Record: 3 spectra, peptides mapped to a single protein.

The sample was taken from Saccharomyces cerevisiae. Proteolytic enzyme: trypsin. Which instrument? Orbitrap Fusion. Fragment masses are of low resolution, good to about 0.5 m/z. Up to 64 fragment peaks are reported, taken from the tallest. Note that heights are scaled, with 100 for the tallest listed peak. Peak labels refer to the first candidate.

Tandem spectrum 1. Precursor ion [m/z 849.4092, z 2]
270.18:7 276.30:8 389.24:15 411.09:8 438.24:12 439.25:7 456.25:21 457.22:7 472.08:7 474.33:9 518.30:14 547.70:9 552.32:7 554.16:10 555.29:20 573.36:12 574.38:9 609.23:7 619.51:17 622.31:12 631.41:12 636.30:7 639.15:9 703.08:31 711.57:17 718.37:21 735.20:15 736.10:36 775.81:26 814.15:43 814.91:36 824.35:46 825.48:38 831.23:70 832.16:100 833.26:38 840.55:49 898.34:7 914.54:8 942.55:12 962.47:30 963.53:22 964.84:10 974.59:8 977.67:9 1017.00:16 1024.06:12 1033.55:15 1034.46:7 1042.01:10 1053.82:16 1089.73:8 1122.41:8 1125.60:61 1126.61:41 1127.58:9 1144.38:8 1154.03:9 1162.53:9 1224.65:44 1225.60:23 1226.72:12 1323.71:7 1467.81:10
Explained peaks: 270.18 -> b3-H2O; 276.30 -> y2; 389.24 -> y3; 456.25 -> b5-H2O; 457.22 -> b5-H2O isotope; 474.33 -> b5; 518.30 -> y4; 555.29 -> b6-H2O; 573.36 -> b6; 631.41 -> y5; 718.37 -> y6; 736.10 -> b7; 840.55 -> p-H2O^2+; 962.47 -> y8; 963.53 -> y8 isotope; 1125.60 -> y9; 1126.61 -> y9 isotope; 1162.53 -> b11-H2O; 1224.65 -> y10; 1225.60 -> y10 isotope; 1323.71 -> y11; 1467.81 -> y13
Candidate sequences:
* TEGSVVYEDSLELEK (confidence 0.99)

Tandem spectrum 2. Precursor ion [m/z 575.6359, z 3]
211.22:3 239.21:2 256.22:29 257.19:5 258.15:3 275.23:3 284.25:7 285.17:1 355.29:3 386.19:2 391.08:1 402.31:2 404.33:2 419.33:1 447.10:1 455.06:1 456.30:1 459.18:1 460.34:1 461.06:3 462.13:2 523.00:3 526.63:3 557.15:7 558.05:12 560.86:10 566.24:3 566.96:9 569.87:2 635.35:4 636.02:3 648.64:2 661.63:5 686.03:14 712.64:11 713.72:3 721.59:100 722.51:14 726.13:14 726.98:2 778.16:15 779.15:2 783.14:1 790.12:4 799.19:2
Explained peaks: 256.22 -> a2; 275.23 -> y2; 284.25 -> b2; 355.29 -> b3; 558.05 -> y9-H2O^2+; 566.96 -> y9^2+; 569.87 -> p-H2O^3+; 635.35 -> y10^2+; 661.63 -> b11^2+; 686.03 -> y11^2+; 712.64 -> y12-H2O^2+; 721.59 -> y12^2+; 726.13 -> b12^2+; 778.16 -> y13^2+; 790.12 -> b13^2+
Candidate sequences:
* (cam)-LIATHTNLERDEQK (confidence 0.85)
* something else (confidence 0.15)

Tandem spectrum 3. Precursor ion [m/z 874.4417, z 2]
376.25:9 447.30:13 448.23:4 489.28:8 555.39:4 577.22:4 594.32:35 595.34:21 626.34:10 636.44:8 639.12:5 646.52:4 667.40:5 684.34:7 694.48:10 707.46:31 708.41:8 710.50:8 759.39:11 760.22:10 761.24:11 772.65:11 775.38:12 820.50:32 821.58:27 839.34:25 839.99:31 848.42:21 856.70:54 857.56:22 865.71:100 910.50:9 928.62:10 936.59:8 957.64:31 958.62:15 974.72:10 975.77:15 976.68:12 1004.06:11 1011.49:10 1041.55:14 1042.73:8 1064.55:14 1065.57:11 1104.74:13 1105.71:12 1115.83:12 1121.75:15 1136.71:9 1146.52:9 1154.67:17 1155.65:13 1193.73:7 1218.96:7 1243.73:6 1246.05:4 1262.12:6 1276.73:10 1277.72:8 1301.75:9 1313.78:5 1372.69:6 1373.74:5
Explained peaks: 447.30 -> y4; 448.23 -> y4 isotope; 594.32 -> y5; 626.34 -> b5-H2O; 639.12 -> y10^2+; 707.46 -> y6; 708.41 -> y6 isotope; 759.39 -> y12^2+; 820.50 -> y7; 865.71 -> p-H2O^2+; 910.50 -> b7-H2O; 928.62 -> b7; 957.64 -> y8; 958.62 -> y8 isotope; 1041.55 -> b8; 1042.73 -> b8 isotope; 1104.74 -> y9; 1136.71 -> b9-H2O; 1154.67 -> b9; 1155.65 -> b9 isotope; 1276.73 -> y10; 1277.72 -> y10 isotope; 1301.75 -> b10
Candidate sequences:
* ETLQD(cam)FHLIFSNAR (confidence 0.90)

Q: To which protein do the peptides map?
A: Transcription regulatory protein SNF2 (SNF2, P22082).